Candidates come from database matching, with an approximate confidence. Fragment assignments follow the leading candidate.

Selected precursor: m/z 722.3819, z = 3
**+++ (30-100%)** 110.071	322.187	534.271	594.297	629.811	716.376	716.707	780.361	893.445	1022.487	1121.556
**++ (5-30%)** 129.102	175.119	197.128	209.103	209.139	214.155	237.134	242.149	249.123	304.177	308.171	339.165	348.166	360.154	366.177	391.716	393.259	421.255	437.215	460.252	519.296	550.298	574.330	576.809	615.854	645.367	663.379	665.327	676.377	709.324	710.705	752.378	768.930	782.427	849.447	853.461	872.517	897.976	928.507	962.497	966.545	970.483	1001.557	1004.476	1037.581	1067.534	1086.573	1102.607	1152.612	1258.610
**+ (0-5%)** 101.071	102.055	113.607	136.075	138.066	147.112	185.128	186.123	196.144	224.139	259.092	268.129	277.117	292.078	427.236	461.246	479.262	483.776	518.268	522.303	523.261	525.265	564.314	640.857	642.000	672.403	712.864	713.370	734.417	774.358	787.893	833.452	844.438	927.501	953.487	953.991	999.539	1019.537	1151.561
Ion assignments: a1+ 101.071, imm. E 102.055, imm. H 110.071, y1+ 175.119, a2+ 214.155, b2-H2O+ 224.139, b2+ 242.149, internal-LAH 322.187, y7++ 391.716, y8++ 427.236, y4+ 461.246, y9++ 483.776, y10++ 519.296, y5+ 574.330, y11++ 576.809, y12++ 640.857, y18+++ 642.000, y6+ 645.367, y13++ 676.377, precursor-H2O+++ 716.376, precursor-NH3+++ 716.707, b14-NH3++ 752.378, y15++ 768.930, y7+ 782.427, b15-NH3++ 787.893, y16++ 833.452, b16-NH3++ 844.438, y8+ 853.461, y17++ 897.976, y18-H2O++ 953.487, y18-NH3++ 953.991, y18++ 962.497, y9+ 966.545, y10+ 1037.581, y11+ 1152.612
Candidates, best first: {"QLEEEGKAKN(deam)ALAHALQSAR": "almost certain, 99%"}
Mods: deamidation on N10; Formula: C91H153N29O32; Intensity explained: 39%; Bond coverage: 15 of 19; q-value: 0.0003; From protein: Myosin-6 (MYH6, P13533); Residues: 1320-1339; Taxon: Homo sapiens; Measured neutral mass: 2164.124 Da; Stretches of unproven order: Q1-L2, G6-K7, Q17-A19

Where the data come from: The sample was sourced from Homo sapiens. Sample conditions: material: right atrium biopsy; clinical group: mitral valve regurgitation; fraction: 8. Proteins were subjected to digestion with trypsin. The fragmentation method was HCD, and the measurements were made on Q Exactive.